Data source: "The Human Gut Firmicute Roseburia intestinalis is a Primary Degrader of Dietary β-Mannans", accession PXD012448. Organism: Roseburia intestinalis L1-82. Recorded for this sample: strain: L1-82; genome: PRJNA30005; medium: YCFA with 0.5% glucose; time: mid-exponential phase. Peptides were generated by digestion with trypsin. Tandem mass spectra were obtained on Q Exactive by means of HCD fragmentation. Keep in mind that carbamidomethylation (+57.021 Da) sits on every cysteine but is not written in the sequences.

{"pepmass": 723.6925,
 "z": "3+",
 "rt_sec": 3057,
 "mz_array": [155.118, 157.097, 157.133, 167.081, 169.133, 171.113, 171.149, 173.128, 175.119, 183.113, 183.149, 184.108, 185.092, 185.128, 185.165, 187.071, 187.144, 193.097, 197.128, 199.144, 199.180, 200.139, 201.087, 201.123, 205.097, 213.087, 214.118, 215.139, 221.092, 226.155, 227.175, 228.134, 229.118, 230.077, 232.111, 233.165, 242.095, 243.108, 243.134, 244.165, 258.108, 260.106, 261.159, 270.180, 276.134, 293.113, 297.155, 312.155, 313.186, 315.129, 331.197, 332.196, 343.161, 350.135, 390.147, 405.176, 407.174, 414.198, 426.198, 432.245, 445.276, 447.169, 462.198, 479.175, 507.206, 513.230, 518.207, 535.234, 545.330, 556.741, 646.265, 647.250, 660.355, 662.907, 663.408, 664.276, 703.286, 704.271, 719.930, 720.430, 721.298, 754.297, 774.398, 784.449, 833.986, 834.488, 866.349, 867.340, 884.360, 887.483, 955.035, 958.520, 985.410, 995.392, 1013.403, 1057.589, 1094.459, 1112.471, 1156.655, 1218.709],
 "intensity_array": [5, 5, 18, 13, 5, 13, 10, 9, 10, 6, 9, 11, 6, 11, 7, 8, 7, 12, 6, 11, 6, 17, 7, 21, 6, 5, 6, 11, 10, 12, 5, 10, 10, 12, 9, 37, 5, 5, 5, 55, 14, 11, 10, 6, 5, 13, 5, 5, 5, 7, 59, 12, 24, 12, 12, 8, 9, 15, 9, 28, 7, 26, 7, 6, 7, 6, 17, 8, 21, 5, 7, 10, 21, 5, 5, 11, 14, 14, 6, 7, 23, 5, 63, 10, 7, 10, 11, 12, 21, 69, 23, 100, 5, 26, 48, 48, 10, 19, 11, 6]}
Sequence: QMFGAEGYEVVAINDLTSPK, probability 0.99
Modified residues: none | Monoisotopic mass: 2168.0460 Da | Precursor error: +4.5 ppm | Intensity explained: 80% | Protein match: Glyceraldehyde-3-phosphate dehydrogenase (gap, C7GDN3) | Position in protein: 20-39
Marked peaks: {"157.097": "y3-H2O^2+", "157.133": "int AI-CO", "167.081": "int SP-H2O", "171.113": "int VA", "171.149": "int VV-CO", "185.092": "int SP", "185.128": "int AI", "187.071": "int EG", "187.144": "int LT-CO", "193.097": "int GY-CO", "197.128": "int LT-H2O", "199.144": "int VV", "200.139": "int IN-CO", "201.087": "int AE", "201.123": "int EV-CO", "205.097": "int FG", "215.139": "int LT", "221.092": "int GY", "226.155": "y2-H2O", "228.134": "int IN", "229.118": "int EV", "230.077": "int ND", "232.111": "a2", "242.095": "b2-H2O", "244.165": "y2", "258.108": "int GAE", "260.106": "b2", "270.180": "int VVA", "276.134": "int FGA", "293.113": "int YE", "313.186": "y3-H2O", "315.129": "int GAEG", "331.197": "y3", "343.161": "int IND", "350.135": "int EGY", "390.147": "b3-NH3", "405.176": "int FGAE", "407.174": "b3", "414.198": "int AIND", "432.245": "y4", "447.169": "b4-NH3", "479.175": "int EGYE", "518.207": "b5-NH3", "535.234": "b5", "545.330": "y5", "646.265": "b6-H2O", "647.250": "b6-NH3", "660.355": "y6", "664.276": "b6", "703.286": "b7-H2O", "704.271": "b7-NH3", "721.298": "b7", "774.398": "y7", "866.349": "b8-H2O", "867.340": "b8-NH3", "884.360": "b8", "887.483": "y8", "958.520": "y9", "985.410": "a9", "995.392": "b9-H2O", "1013.403": "b9", "1057.589": "y10", "1094.459": "b10-H2O", "1112.471": "b10", "1156.655": "y11"}